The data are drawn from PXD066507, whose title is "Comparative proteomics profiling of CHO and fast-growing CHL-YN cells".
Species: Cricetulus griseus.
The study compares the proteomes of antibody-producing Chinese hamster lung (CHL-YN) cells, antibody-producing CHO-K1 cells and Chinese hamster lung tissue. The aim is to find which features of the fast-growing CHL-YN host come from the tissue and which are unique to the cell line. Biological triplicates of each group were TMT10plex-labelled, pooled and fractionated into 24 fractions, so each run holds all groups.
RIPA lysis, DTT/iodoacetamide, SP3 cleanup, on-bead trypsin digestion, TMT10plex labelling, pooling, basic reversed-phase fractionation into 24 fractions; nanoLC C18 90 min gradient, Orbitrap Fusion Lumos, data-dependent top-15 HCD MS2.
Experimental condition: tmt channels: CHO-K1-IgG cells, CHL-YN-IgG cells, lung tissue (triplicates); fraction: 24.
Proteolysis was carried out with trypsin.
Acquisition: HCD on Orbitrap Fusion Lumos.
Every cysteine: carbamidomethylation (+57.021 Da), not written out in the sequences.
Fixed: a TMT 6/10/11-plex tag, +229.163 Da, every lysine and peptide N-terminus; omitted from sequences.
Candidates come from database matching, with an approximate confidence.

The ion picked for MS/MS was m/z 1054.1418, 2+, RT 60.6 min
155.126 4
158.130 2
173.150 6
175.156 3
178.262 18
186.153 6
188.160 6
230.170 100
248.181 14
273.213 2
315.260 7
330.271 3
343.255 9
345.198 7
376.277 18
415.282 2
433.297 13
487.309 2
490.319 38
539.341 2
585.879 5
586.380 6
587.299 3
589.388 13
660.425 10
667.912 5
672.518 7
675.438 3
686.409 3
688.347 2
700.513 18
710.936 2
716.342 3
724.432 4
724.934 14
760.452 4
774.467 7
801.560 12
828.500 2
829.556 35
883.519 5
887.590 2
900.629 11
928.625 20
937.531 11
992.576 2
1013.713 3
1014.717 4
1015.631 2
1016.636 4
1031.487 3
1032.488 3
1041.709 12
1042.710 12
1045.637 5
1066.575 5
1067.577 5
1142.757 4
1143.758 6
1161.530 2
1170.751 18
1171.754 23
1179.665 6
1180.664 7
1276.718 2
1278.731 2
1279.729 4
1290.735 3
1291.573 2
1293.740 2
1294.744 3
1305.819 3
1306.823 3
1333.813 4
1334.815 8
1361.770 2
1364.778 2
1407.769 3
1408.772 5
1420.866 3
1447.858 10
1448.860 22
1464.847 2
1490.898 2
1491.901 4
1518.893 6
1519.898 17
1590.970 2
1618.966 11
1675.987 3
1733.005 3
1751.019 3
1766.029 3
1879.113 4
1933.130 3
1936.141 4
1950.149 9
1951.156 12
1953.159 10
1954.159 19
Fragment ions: {"376.277": "y1", "433.297": "y2", "490.319": "y3", "589.388": "y4", "660.425": "y5", "774.467": "y6", "937.531": "y7", "1066.575": "y8", "1179.665": "y9", "1278.731": "y10", "1407.769": "y11", "343.255": "b1", "700.513": "b2", "829.556": "b3", "928.625": "b4", "1041.709": "b5", "1170.751": "b6", "585.879": "b6++", "1333.813": "b7", "1447.858": "b8", "724.432": "b8++", "1518.893": "b9", "315.260": "a1", "672.518": "a2", "801.560": "a3", "900.629": "a4", "1013.713": "a5", "1142.757": "a6", "1305.819": "a7", "1490.898": "a9", "1045.637": "precursor-NH3++", "586.380": "int(KEV)", "230.170": "cleaved tag", "1014.717": "a5 M+1", "1042.710": "b5 M+1", "1067.577": "y8 M+1", "1171.754": "b6 M+1", "1180.664": "y9 M+1", "1306.823": "a7 M+1", "1408.772": "y11 M+1"}
First choice: LKEVLEYNAVGGK
Confidence in the match: almost certain
Modified residues: only the fixed ones
Theoretical neutral mass: 2106.2657 Da
Cleavages seen: 12 of 12
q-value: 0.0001
Order not shown by the fragments: none